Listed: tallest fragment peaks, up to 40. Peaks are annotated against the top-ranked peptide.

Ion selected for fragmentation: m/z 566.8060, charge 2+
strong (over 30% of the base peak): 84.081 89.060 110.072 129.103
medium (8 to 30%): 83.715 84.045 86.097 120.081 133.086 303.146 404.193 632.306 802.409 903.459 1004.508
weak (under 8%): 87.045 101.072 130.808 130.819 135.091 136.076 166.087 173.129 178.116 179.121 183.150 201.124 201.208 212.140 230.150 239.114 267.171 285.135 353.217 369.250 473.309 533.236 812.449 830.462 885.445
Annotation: 166.087 [y1 +F] | 303.146 [y2 +H] | 404.193 [y3 +T] | 533.236 [y4 +E] | 632.306 [y5 +V] | 802.409 [y7 +GI] | 903.459 [y8 +T] | 1004.508 [y9 +T] | 230.150 [b2 +KT] | 830.462 [b8] | 285.135 [y2-H2O] | 885.445 [y8-H2O] | 212.140 [b2-H2O] | 812.449 [b8-H2O] | 84.045 [imm(E-H2O)] | 84.081 [imm(K-NH3)] | 86.097 [imm(L/I)] | 110.072 [imm(H)] | 120.081 [imm(F)]
What it could be: {"KTTGIVETHF": "confident, 99%"}
Error: +4.4 ppm; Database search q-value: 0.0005; Precursor neutral mass: 1131.597 Da; Residues the ladder does not order: G4-I5

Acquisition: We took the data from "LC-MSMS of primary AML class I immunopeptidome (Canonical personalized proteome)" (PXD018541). The material is from Homo sapiens. The sample: material: leukemic blasts; clinical group: acute myeloid leukemia; extract: MHC class I peptides. Sample preparation did not include digestion with a protease. Instrument of acquisition: Q Exactive HF.